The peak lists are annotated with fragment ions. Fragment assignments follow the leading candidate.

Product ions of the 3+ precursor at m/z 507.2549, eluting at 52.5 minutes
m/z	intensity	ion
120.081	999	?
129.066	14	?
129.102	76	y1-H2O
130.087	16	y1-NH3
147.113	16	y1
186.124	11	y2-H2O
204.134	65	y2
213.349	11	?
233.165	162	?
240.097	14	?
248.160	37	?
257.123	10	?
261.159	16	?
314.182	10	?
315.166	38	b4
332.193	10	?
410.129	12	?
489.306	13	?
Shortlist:
  SAVGEAEDTITELGK - 60%

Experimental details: Digestion enzyme: trypsin. Instrument for these spectra: Q Exactive HF.